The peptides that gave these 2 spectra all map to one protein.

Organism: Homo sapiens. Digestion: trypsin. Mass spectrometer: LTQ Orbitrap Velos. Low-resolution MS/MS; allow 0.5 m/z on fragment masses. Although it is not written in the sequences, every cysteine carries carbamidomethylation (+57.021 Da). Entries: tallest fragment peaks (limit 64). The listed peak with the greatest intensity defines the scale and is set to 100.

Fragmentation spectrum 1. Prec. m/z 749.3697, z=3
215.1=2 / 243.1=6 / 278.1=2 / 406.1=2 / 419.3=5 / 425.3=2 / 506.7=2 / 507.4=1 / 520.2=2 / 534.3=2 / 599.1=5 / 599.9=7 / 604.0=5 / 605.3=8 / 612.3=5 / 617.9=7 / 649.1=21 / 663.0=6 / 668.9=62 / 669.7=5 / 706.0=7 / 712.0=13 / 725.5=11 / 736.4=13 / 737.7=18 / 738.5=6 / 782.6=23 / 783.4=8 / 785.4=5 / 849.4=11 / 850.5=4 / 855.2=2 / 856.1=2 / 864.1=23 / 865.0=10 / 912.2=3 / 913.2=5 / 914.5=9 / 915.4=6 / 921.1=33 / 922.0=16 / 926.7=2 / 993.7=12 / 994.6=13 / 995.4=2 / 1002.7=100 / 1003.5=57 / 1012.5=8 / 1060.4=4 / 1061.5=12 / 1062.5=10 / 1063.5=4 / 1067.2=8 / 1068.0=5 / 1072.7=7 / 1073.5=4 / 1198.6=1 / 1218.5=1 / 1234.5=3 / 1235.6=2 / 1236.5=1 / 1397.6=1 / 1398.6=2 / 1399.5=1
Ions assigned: 419.3 [y3 +K(+8)QK(+8)]; 534.3 [y4 +D]; 605.3 [y5 +A]; 736.4 [y6 +M]; 849.4 [y7 +I]; 1012.5 [y8 +Y]; 725.5 [y12++]; 782.6 [y13++ +N]; 864.1 [y14++ +Y]; 921.1 [y15++ +N]; 1002.7 [y16++ +Y]; 668.9 [y16+++]; 1067.2 [y17++ +E]; 712.0 [y17+++]; 243.1 [b2 +LE]; 406.1 [b3 +Y]; 520.2 [b4 +N]; 1234.5 [b10]; 617.9 [b10++]; 1397.6 [b11 +Y]; 914.5 [b15++]; 994.6 [y8-H2O]; 850.5 [y7 M+1]; 995.4 [y8-H2O M+1]; 1235.6 [b10 M+1]
What it could be:
* LEYNYNSHNVYIMADK(+8)QK(+8), 99%

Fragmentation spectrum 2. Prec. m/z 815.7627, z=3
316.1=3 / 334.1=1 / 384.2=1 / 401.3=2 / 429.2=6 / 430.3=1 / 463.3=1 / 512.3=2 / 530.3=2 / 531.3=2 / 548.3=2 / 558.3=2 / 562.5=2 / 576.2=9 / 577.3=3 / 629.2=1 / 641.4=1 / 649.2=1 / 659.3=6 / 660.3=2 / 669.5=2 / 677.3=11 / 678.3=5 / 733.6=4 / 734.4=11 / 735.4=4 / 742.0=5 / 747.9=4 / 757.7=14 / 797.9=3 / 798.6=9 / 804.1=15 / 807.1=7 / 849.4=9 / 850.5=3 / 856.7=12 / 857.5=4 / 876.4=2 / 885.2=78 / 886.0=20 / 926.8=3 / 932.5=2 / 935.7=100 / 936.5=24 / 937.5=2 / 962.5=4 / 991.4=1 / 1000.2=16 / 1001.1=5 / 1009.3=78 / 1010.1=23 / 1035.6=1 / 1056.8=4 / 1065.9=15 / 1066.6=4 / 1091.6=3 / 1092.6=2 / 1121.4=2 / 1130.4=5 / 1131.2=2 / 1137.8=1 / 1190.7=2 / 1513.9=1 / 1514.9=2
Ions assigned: 463.3 [y4]; 562.5 [y5 +V]; 849.4 [y8 +DGD]; 962.5 [y9 +L]; 1091.6 [y10 +E]; 757.7 [y14++]; 807.1 [y15++ +V]; 935.7 [y18++ +TGV]; 1009.3 [y19++ +F]; 1065.9 [y20++ +L]; 1130.4 [y21++ +E]; 316.1 [b3 +GEE]; 429.2 [b4 +L]; 576.2 [b5 +F]; 932.5 [b9]; 797.9 [y15-H2O++]; 1000.2 [y19-H2O++]; 733.6 [b14-H2O++]; 401.3 [a4]; 548.3 [a5]; 677.3 [y6 or b6]; 734.4 [y7 or b7]; 856.7 [y16++ or b16++]; 885.2 [y17++ or b17++]; 430.3 [b4 M+1]; 577.3 [b5 M+1]; 850.5 [y8 M+1]; 1092.6 [y10 M+1]
What it could be:
* GEELFTGVVPILVELDGDVNGHK(+8), 99%

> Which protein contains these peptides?
Green fluorescent protein (GFP, P42212, Aequorea victoria).

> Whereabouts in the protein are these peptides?
GEELFTGVVPILVELDGDVNGHK (4-26), LEYNYNSHNVYIMADKQK (141-158).

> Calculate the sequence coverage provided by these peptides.
Covered residues: 41/238 (17%).